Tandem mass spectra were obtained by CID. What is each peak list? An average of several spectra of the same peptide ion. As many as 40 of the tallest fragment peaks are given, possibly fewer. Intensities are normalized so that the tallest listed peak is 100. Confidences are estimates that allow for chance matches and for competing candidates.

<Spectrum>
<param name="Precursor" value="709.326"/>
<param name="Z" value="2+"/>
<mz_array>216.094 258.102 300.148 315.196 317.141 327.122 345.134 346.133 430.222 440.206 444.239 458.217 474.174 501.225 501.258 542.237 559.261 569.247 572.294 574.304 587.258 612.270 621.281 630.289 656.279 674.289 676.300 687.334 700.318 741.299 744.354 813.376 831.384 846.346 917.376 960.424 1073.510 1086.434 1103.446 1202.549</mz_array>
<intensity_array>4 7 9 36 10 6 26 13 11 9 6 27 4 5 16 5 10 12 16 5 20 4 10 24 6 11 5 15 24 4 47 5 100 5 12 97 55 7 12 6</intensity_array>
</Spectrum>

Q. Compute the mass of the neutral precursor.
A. In daltons, 1416.637, from (m/z − 1.00728) × 2.

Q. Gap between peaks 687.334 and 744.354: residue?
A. They sit 57.020 apart, and that matches glycine (G) (residue mass 57.021).

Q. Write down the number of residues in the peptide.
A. Length: 15 residues.

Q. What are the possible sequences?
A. SAGELESGN[Deamidated]AGEPAK, 99%

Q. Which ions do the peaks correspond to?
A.
- 216.09: b3
- 258.10: int. AGE
- 300.15: int. GEL
- 315.20: y3
- 317.14: a4
- 327.12: b4-H2O
- 345.13: b4
- 346.13: b4 13C
- 430.22: a5
- 440.21: b5-H2O
- 444.24: y4
- 458.22: b5
- 501.26: y5
- 559.26: a6
- 569.25: b6-H2O
- 572.29: y6
- 587.26: b6
- 621.28: y13-H2O²⁺
- 630.29: y13²⁺
- 656.28: b7-H2O
- 674.29: b7
- 687.33: y7
- 700.32: precursor-H2O²⁺
- 744.35: y8
- 813.38: y9-H2O
- 831.38: y9
- 846.35: b9
- 917.38: b10
- 960.42: y10
- 1073.51: y11
- 1086.43: b12-NH3
- 1103.45: b12
- 1202.55: y12

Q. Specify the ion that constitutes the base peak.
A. Ion y9 is the peak at m/z 831.384: the last 9 residues (SGNAGEPAK), charge 1+.